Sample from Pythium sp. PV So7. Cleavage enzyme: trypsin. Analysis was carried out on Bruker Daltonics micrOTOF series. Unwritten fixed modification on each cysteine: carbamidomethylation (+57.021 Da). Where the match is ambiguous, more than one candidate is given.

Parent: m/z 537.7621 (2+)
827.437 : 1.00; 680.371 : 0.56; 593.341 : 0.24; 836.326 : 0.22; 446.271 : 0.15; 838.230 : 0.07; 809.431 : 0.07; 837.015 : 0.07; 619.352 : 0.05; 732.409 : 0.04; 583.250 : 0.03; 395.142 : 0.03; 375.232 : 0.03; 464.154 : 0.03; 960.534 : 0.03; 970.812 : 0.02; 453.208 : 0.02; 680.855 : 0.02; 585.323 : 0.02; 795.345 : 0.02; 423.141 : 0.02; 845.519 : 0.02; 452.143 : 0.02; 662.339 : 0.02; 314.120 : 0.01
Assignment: SCFSFALSR
Probability: 99%
PTMs: only the fixed ones; Monoisotopic mass: 1073.4964 Da; Error: +12.3 ppm; Share of listed intensity explained: 76%; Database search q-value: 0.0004; Measured neutral mass: 1073.510 Da
Peaks accounted for: 375.232: y3 | 395.142: b3 | 446.271: y4 | 464.154: b4-H2O | 593.341: y5 | 680.371: y6 | 795.345: b7-H2O | 809.431: y7-H2O | 827.437: y7